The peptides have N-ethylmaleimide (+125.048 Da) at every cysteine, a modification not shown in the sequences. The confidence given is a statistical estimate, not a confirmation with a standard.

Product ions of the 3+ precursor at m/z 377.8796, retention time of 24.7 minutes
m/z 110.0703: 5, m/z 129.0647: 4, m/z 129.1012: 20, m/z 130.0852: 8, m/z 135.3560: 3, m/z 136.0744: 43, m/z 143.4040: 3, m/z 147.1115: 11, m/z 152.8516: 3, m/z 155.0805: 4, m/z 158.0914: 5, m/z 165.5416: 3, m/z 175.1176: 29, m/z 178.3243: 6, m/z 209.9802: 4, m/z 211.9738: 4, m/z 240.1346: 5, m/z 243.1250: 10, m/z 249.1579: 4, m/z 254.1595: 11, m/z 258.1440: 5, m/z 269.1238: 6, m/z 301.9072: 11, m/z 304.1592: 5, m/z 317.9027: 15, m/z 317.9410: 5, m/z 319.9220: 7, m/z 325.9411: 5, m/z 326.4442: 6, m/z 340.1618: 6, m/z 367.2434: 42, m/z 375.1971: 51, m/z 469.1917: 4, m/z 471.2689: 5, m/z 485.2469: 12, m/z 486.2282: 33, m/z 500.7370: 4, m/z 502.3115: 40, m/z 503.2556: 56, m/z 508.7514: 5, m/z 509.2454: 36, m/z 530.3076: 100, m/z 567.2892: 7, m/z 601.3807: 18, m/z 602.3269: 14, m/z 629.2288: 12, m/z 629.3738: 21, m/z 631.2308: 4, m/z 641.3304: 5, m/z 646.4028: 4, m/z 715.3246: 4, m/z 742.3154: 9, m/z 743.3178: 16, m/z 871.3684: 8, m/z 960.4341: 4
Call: RPLYVQAER
P(correct): 99%
Close rivals: none found
Mods: none
Elemental formula: C50H82N16O14
Monoisotopic mass: 1130.6196 Da
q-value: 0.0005
Order taken from the database: R1-P2
Explained peaks:
- 175.12: y1
- 304.16: y2
- 375.20: y3
- 503.26: y4
- 602.33: y5
- 254.16: b2
- 367.24: b3
- 530.31: b4
- 629.37: b5
- 158.09: y1-17
- 485.25: y4-18
- 486.23: y4-17
- 243.13: y4-18^2
- 502.31: a4
- 601.38: a5
- 136.07: Y immonium

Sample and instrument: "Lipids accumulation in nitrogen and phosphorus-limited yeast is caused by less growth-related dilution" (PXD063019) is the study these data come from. Organisms in this study: Yarrowia lipolytica and Rhodotorula toruloides. Sample details: strain: IFO0880; material: cells; method: label-free data-dependent acquisition, Orbitrap Fusion Lumos. Peptides were generated by digestion with trypsin. The data were collected using HCD fragmentation.